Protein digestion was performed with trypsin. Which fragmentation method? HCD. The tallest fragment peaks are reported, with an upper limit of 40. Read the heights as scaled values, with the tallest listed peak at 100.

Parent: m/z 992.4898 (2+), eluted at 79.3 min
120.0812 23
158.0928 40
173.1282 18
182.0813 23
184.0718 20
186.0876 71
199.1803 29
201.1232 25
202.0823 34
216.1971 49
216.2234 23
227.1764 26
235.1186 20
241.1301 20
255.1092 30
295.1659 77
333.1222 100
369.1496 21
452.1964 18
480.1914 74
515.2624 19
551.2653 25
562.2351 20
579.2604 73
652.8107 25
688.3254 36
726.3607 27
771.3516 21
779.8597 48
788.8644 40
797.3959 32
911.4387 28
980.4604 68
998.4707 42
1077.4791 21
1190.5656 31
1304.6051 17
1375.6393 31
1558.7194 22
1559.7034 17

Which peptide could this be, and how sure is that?
NAM(ox)FVPHYTLNANSIIY
Conf.: 0.99

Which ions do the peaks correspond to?
y1 182.0813, y2 295.1659, b2 186.0876, b3 333.1222, b4 480.1914, b5 579.2604, b9 1077.4791, b10 1190.5656, b11 1304.6051, b11++ 652.8107, b12 1375.6393, b12++ 688.3254, b14++ 788.8644, b5-CH4SO 515.2624, b5-NH3 562.2351, b14-H2O 1558.7194, b14-NH3 1559.7034, b14-H2O++ 779.8597, a2 158.0928, a4 452.1964, a5 551.2653, int(SI-CO) 173.1282, int(NS-H2O) 184.0718, int(II-CO) 199.1803, int(SI) 201.1232, int(NS) 202.0823, int(II) 227.1764, int(PH) 235.1186, int(PHYTLN) 726.3607, imm. F 120.0812

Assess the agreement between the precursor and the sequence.
From the calculated m/z, 992.4853, an error of +4.5 ppm follows.

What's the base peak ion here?
The ion at m/z 333.1222 is b3, corresponding to the first 3 residues (NAM), charge 1+.

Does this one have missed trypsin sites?
Missed cleavages: none.

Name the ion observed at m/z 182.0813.
m/z 182.0813 is assigned as y1, that is, the last residue (Y), charge 1+.